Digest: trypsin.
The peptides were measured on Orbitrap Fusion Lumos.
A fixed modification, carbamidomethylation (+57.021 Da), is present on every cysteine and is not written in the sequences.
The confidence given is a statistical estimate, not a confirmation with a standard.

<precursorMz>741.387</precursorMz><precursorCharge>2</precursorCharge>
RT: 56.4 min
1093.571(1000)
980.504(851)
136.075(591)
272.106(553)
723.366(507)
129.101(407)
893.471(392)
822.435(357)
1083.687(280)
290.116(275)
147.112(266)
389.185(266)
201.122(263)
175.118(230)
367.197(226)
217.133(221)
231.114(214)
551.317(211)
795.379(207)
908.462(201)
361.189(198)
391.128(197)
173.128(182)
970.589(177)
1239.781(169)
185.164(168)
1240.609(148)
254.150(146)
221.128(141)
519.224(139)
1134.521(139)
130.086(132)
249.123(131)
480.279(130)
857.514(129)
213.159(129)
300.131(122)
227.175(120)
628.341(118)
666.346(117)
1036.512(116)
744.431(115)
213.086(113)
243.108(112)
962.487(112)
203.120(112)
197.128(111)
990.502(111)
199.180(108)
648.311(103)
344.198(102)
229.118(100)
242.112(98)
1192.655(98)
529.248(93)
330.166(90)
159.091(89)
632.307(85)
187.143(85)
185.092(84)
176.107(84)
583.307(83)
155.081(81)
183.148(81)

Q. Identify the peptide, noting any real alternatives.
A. ASMVLSAVGDALGYK [0.99]

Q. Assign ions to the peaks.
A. 129.10 y1-H2O; 130.09 y1-NH3; 136.08 imm. Y; 147.11 y1; 173.13 internal LS-CO; 185.16 internal VL-CO; 201.12 internal LS; 203.12 internal MV-CO; 213.16 internal VL; 231.11 internal MV; 272.11 b3-H2O; 290.12 b3; 344.20 internal MVL; 361.19 a4; 367.20 y3; 389.19 b4; 480.28 y4; 551.32 y5; 666.35 y6; 723.37 y7; 822.44 y8; 893.47 y9; 962.49 y10-H2O; 980.50 y10; 1192.66 y12

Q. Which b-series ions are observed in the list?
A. b3 and b4.